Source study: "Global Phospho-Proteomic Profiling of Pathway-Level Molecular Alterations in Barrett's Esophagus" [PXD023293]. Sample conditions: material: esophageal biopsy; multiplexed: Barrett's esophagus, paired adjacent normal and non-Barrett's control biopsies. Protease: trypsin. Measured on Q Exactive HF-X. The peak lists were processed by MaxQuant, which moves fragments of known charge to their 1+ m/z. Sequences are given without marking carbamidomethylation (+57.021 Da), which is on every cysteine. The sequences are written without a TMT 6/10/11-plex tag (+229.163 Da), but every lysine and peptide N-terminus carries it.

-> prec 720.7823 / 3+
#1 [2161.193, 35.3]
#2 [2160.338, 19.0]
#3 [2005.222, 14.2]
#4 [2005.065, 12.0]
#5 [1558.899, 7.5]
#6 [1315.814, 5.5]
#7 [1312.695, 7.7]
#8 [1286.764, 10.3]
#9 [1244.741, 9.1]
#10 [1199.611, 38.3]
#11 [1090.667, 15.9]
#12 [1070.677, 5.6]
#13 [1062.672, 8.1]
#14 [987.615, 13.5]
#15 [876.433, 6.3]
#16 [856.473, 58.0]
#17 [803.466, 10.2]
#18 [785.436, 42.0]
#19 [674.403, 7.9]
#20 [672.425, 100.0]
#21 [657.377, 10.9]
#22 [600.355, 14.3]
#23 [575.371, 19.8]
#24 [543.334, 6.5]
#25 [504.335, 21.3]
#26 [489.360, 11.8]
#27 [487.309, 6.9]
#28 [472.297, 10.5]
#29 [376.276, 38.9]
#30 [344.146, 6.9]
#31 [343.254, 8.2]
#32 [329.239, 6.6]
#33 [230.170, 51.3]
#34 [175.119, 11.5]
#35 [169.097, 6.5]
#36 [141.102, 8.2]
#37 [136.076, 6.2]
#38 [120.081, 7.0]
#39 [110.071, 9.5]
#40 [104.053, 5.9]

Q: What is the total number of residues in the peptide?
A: 14 residues.

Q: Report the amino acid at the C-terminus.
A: Residue: lysine (K).

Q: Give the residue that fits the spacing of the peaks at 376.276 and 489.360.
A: Measured gap 113.084 versus residue mass 113.084: a match to leucine or isoleucine (L/I).

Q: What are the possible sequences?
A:
* IGKGFEPGVTNILK, 0.99

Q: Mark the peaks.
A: 230.170 -> whole tag, 376.276 -> y1, 2160.338 -> precursor, 1090.667 -> b6, 489.360 -> y2, 1244.741 -> b8, 343.254 -> b1, 1062.672 -> a6, 1558.899 -> b11, 120.081 -> imm(F), 1070.677 -> y8

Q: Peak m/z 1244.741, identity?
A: Ion b8 is the peak at m/z 1244.741: the first 8 residues (IGKGFEPG), charge 1+.

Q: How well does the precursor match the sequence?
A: The m/z should be 720.7835 in theory, so the error is -1.7 ppm.

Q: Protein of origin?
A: Periostin (POSTN, Q15063), residues 573 to 586.

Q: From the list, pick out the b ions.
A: b1, b6, b8 and b11.